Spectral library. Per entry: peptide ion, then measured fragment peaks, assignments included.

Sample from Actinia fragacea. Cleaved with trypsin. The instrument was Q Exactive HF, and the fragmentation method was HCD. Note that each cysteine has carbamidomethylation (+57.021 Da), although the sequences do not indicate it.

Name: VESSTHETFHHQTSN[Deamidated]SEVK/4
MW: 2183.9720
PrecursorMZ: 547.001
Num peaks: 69
102.06 54 immonium E
110.07 138 immonium H
129.10 117 y1-H2O
130.09 67 y1-NH3
133.44 11
136.08 40
147.11 118 y1
171.08 13
183.11 11
199.07 10
201.12 131 a2
217.08 15
228.17 12 y2-H2O
229.12 50 b2
239.11 12
246.18 89 y2
260.12 10
439.71 12
452.25 12
462.26 37 y4
466.25 43
490.24 12
511.25 17
515.74 55 y9²⁺
524.21 10
525.27 29
533.78 999
542.22 12
561.26 22 y14³⁺
594.94 16 y15³⁺
597.26 13
623.95 10 y16³⁺
646.96 10
647.29 15 y6-NH3
652.28 14
652.96 45 y17³⁺
664.32 12 y6
683.97 15
689.97 31
695.98 30 y18³⁺
708.33 19 y12²⁺
748.31 15
750.31 11
763.85 13 y13-H2O²⁺
765.36 35 y7
772.85 28 y13²⁺
803.83 12
812.84 14
819.31 10
838.84 11
841.38 25 y14²⁺
841.88 29 y14²⁺ 13C
842.37 11
847.35 30
856.35 25
876.40 16 y8-NH3
891.90 11 y15²⁺
893.42 28 y8
899.40 10
903.86 13
911.87 23
912.37 28
920.87 11
921.37 16
927.40 17
1021.50 34
1030.48 16 y9
1049.49 18
1056.44 13
Match probability: 95%

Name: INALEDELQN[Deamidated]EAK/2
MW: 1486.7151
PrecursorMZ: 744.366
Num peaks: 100
101.07 53 immonium Q
102.06 45 immonium E
120.08 90
129.10 967 y1-H2O
130.09 112 y1-NH3
133.04 49
136.08 727
141.10 40
147.11 255 y1
157.13 59
158.09 65
175.12 148
183.11 107
185.13 61
186.09 65
186.10 39
186.12 39
187.14 41
199.18 71
200.14 256 a2
211.11 92 b2-NH3
215.14 43
218.15 80 y2
221.13 44
226.12 58
227.18 74
228.13 432 b2
242.15 58
243.13 58
249.16 999
254.15 43
258.15 43
272.12 51
277.16 417
282.15 39 b3-NH3
297.16 89
299.17 365 b3
303.79 37
315.13 43
315.17 173
329.18 51 y3-H2O
333.18 145
342.20 45
343.16 155
347.19 76 y3
356.11 43
357.25 129
367.23 102
386.20 61
428.21 40 internal NALE
446.26 69
462.22 192 y4
490.30 73
514.26 43
515.23 56
517.30 117
549.25 61
573.25 46 y5-NH3
590.28 50 y5
605.33 58
605.79 94
621.28 85
632.33 95
656.33 50 b6
684.40 55
701.40 118
703.36 62 y6
708.37 50
708.87 61
720.35 46
721.36 51
727.39 96
731.39 76
832.41 54 y7
844.48 100
867.42 80
868.42 109
889.46 43
947.43 149 y8
973.52 72
982.45 106
983.45 147
1015.54 68
1044.56 49
1045.56 50
1058.47 44 y9-H2O
1076.48 200 y9
1079.48 50
1080.47 73
1096.49 96
1097.49 289
1101.58 145
1172.62 107
1189.56 115 y10
1192.56 44
1193.56 86
1209.57 106
1210.58 396
1260.59 115 y11
1287.64 192
Match probability: 99%

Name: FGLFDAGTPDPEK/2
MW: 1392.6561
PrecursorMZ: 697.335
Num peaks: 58
100.11 62
106.67 59
110.07 92
116.80 73
120.08 999 immonium F
128.36 77
129.07 103 internal AG
129.10 178 y1-H2O
130.09 104 y1-NH3
133.04 74
136.08 179
143.12 77
147.11 104 y1
155.08 140
159.09 102
175.12 121
201.12 92
205.10 330 b2
227.10 87 internal PE
229.12 68
231.11 120
233.16 208
249.12 181
274.19 150
277.12 94
302.15 95
303.78 160
318.18 270 b3
332.70 59
344.19 151
370.40 80
373.21 575 y3
397.87 75
408.22 75
466.19 91
585.28 399 y5
614.32 171
685.36 135
686.34 96
691.27 80
708.30 85
743.35 316 y7
756.40 272
814.39 280 y8
821.25 78
837.33 69
874.95 77
885.44 133
929.41 508 y9
935.52 81
963.10 69
978.51 80
1018.28 70
1027.45 83
1032.50 310
1076.49 398 y10
1145.59 74
1246.60 87 y12
Match probability: 99%